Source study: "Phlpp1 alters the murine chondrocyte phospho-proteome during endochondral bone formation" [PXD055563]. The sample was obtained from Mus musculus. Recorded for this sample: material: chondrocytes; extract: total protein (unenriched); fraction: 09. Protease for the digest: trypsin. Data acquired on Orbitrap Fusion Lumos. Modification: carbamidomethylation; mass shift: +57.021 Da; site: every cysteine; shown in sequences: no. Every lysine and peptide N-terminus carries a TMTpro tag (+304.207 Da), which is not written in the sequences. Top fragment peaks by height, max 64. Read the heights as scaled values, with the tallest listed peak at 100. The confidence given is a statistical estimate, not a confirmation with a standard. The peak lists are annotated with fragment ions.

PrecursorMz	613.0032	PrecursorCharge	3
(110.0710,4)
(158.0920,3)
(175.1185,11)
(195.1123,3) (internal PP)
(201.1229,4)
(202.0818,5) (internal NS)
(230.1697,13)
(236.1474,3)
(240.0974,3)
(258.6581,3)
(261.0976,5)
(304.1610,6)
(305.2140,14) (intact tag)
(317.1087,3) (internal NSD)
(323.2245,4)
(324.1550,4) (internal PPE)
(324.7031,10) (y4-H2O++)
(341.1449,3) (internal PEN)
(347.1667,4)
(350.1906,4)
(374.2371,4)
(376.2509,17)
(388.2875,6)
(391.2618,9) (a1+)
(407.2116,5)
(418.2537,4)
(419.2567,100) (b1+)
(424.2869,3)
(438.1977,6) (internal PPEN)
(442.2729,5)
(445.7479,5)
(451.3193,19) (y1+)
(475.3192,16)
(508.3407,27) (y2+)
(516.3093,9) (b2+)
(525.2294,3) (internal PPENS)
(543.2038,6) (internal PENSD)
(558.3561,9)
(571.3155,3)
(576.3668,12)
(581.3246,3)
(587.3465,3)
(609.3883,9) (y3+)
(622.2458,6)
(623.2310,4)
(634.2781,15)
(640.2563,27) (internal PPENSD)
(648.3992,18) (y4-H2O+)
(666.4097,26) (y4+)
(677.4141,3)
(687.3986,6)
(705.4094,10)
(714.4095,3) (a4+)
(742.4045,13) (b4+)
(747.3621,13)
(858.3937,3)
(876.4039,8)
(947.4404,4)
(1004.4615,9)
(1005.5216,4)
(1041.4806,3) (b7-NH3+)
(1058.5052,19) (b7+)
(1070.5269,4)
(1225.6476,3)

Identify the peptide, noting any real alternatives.
- NPPENSDIGTGK (confidence 99%)
Looks chimeric with: AVTEQGAELSNEER [z=3] - y1+ 175.1185 | y2+ 304.1610 | b2+ 475.3192 | b3+ 576.3668 | y5+ 634.2781 | b4+ 705.4094 | y6+ 747.3621 | y7+ 876.4039 | y8+ 947.4404 | y9+ 1004.4615